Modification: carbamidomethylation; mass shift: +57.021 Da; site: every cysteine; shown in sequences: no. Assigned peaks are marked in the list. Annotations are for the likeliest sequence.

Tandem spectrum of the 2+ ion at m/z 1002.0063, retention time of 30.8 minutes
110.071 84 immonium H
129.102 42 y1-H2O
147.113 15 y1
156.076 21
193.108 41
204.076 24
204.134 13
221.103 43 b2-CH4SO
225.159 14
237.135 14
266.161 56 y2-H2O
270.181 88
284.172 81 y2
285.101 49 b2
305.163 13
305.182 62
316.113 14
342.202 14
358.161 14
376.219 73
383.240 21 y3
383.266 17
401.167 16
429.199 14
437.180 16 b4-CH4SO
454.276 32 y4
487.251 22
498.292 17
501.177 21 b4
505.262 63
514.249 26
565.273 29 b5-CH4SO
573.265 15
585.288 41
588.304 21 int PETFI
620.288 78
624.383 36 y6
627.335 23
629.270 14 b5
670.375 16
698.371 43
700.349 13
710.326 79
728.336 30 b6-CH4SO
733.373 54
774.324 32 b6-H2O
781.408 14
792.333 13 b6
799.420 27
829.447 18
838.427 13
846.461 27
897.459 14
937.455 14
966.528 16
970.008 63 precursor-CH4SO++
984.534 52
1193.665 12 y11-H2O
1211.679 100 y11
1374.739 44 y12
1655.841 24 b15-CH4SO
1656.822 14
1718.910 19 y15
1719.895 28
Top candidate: HM(ox)SEKYPETFIGIAVHK (99%)
Mods: oxidation on M2 | Molecular formula: C91H139N23O26S | Calculated mass: 2001.9982 Da | Share of listed intensity explained: 43% | Backbone bonds with an ion: 9 of 16 | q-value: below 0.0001 | Measured neutral mass: 2001.998 Da | Residues whose order the peaks leave open: H1-M2, S3-E4, P7-I11, G12-I13

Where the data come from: Origin (species): Prevotella intermedia ATCC 25611 = DSM 20706. The sample: strain: ATCC 25611; medium: brain-heart infusion and tryptic soy broth with hemin, vitamin K and cysteine; time: 24 h growth. Proteolysis: trypsin. The mass spectrometer was Orbitrap Fusion Lumos.